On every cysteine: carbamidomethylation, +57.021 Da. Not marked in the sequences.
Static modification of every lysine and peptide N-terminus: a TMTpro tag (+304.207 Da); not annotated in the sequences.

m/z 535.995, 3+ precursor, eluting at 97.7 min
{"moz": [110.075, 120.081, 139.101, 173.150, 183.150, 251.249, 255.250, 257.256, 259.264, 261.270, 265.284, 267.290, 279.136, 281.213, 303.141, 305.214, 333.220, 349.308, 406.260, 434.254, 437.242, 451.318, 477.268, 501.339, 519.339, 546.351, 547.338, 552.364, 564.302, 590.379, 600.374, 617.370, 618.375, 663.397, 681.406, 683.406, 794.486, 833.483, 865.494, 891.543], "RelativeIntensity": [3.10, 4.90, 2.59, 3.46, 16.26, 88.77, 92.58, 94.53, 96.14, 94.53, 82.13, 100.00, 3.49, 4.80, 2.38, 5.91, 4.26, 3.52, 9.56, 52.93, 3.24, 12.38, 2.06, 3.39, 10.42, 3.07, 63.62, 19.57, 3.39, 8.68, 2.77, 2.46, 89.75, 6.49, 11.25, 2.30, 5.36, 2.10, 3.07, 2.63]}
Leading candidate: EIAPPIETK, 0.99
PTMs: only the fixed ones | Chemical formula: C61[13C]14H126N12[15N]4O21 | Calculated mass: 1604.9635 Da | Share of listed intensity explained: 29% | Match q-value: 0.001 | Precursor neutral mass: 1604.963 Da | Order taken from the database: none
Fragment matches: 305.214 -> tag ion; 406.260 -> a1; 434.254 -> b1; 451.318 -> y1; 519.339 -> a2; 547.338 -> b2; 552.364 -> y2; 590.379 -> a3; 618.375 -> b3; 663.397 -> y3-H2O; 681.406 -> y3; 794.486 -> y4; 891.543 -> y5

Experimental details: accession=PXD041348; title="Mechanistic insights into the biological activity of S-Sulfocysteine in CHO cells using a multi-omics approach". Sample origin: Cricetulus griseus. Sample details: run type: fraction series; strain: CHO-K1 GS; material: cells; extract: tryptic peptides, high pH reversed-phase fraction; fraction: fraction 2. Digestion protease: trypsin. Instrument = timsTOF Pro.